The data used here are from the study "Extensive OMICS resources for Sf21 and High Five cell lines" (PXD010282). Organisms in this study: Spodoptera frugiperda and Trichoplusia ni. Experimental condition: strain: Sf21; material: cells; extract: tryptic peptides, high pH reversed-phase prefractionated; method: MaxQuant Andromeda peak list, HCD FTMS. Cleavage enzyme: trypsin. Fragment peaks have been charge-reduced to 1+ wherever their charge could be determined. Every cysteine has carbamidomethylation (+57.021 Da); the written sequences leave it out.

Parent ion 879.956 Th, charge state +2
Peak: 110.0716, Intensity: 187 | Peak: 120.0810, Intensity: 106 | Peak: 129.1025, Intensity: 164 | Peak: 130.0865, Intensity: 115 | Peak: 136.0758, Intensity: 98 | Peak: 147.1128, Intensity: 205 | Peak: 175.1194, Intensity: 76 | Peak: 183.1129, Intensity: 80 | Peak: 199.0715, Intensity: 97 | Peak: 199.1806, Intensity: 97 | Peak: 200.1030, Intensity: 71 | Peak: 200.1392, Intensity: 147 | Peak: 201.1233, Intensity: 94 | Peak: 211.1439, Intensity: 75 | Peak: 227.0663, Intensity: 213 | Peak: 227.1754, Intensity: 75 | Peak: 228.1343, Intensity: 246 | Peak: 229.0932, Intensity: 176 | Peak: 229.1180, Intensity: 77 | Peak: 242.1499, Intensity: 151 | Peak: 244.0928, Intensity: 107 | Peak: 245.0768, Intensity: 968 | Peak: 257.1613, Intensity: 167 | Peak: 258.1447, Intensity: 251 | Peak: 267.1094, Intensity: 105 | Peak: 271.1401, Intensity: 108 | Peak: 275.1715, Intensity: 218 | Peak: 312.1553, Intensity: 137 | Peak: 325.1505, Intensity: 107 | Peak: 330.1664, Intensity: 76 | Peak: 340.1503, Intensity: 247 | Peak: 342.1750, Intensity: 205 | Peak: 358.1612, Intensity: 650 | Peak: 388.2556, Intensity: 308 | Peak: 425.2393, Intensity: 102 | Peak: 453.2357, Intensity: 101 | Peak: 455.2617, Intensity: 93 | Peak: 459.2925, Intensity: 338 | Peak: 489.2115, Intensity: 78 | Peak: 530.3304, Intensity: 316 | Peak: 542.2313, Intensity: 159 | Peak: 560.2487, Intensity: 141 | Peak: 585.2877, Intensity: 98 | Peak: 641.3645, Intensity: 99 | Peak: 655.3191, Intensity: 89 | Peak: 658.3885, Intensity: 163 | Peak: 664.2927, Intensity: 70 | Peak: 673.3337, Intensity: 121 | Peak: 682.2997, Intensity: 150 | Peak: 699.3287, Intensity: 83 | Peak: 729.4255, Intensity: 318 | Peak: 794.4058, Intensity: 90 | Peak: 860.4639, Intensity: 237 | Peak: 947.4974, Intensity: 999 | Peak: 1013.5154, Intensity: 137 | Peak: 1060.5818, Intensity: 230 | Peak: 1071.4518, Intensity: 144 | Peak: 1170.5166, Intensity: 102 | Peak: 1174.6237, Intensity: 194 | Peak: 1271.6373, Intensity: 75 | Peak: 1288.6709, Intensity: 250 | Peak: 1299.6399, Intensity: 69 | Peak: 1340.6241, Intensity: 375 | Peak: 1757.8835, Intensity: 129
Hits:
1. EDLLNNISMAQAALQK (high, 99%)
PTMs: none; Theoretical neutral mass: 1757.8982 Da; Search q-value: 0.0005
Labelled peaks:
Peak: 110.0716, Intensity: 187 = unknown | Peak: 120.0810, Intensity: 106 = unknown | Peak: 129.1025, Intensity: 164 = y1-H2O | Peak: 130.0865, Intensity: 115 = y1-NH3 | Peak: 136.0758, Intensity: 98 = unknown | Peak: 147.1128, Intensity: 205 = y1 | Peak: 175.1194, Intensity: 76 = unknown | Peak: 183.1129, Intensity: 80 = int(IS-H2O) | Peak: 199.0715, Intensity: 97 = unknown | Peak: 199.1806, Intensity: 97 = int(LL-CO) | Peak: 200.1030, Intensity: 71 = int(AQ) | Peak: 200.1392, Intensity: 147 = int(LN-CO) | Peak: 201.1233, Intensity: 94 = int(IS) | Peak: 211.1439, Intensity: 75 = unknown | Peak: 227.0663, Intensity: 213 = b2-H2O | Peak: 227.1754, Intensity: 75 = int(LL) | Peak: 228.1343, Intensity: 246 = int(LN) | Peak: 229.0932, Intensity: 176 = int(NN) | Peak: 229.1180, Intensity: 77 = int(DL) | Peak: 242.1499, Intensity: 151 = int(LQ) | Peak: 244.0928, Intensity: 107 = unknown | Peak: 245.0768, Intensity: 968 = b2 | Peak: 257.1613, Intensity: 167 = y2-H2O | Peak: 258.1447, Intensity: 251 = y2-NH3 | Peak: 267.1094, Intensity: 105 = unknown | Peak: 271.1401, Intensity: 108 = int(AQA) | Peak: 275.1715, Intensity: 218 = y2 | Peak: 312.1553, Intensity: 137 = unknown | Peak: 325.1505, Intensity: 107 = unknown | Peak: 330.1664, Intensity: 76 = a3 | Peak: 340.1503, Intensity: 247 = b3-H2O | Peak: 342.1750, Intensity: 205 = int(LNN) | Peak: 358.1612, Intensity: 650 = b3 | Peak: 388.2556, Intensity: 308 = y3 | Peak: 425.2393, Intensity: 102 = unknown | Peak: 453.2357, Intensity: 101 = b4-H2O | Peak: 455.2617, Intensity: 93 = int(LLNN) | Peak: 459.2925, Intensity: 338 = y4 | Peak: 489.2115, Intensity: 78 = unknown | Peak: 530.3304, Intensity: 316 = y5 | Peak: 542.2313, Intensity: 159 = unknown | Peak: 560.2487, Intensity: 141 = unknown | Peak: 585.2877, Intensity: 98 = b5 | Peak: 641.3645, Intensity: 99 = y6-NH3 | Peak: 655.3191, Intensity: 89 = unknown | Peak: 658.3885, Intensity: 163 = y6 | Peak: 664.2927, Intensity: 70 = unknown | Peak: 673.3337, Intensity: 121 = unknown | Peak: 682.2997, Intensity: 150 = b6-NH3 | Peak: 699.3287, Intensity: 83 = b6 | Peak: 729.4255, Intensity: 318 = y7 | Peak: 794.4058, Intensity: 90 = b7-H2O | Peak: 860.4639, Intensity: 237 = y8 | Peak: 947.4974, Intensity: 999 = y9 | Peak: 1013.5154, Intensity: 137 = unknown | Peak: 1060.5818, Intensity: 230 = y10 | Peak: 1071.4518, Intensity: 144 = unknown | Peak: 1170.5166, Intensity: 102 = unknown | Peak: 1174.6237, Intensity: 194 = y11 | Peak: 1271.6373, Intensity: 75 = y12-NH3 | Peak: 1288.6709, Intensity: 250 = y12 | Peak: 1299.6399, Intensity: 69 = unknown | Peak: 1340.6241, Intensity: 375 = unknown | Peak: 1757.8835, Intensity: 129 = unknown